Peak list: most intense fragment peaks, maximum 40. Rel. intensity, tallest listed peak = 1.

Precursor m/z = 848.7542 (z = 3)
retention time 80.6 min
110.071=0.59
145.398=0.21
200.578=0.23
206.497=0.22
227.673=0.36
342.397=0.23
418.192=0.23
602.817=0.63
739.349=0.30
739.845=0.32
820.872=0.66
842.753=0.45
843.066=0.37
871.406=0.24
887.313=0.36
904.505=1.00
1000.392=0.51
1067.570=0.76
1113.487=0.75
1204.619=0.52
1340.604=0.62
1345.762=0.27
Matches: {"C[Pyro-carbamidomethyl]DRDLDELIVQHYTELTTAIR": "outside chance"}
Neutral mass: 2543.241 Da
Fragment ions:
110.071: immonium H
602.817: y10++
739.349: b12++
739.845: b12++ isotope
820.872: b13++
842.753: parent-H2O+++
843.066: parent-NH3+++
871.406: b14++
887.313: b7
904.505: y8
1000.392: b8
1067.570: y9
1113.487: b9
1204.619: y10
1340.604: b11

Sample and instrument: Origin (species): Homo sapiens. The protease used was trypsin. Data were collected with HCD fragmentation on Orbitrap Exploris 480.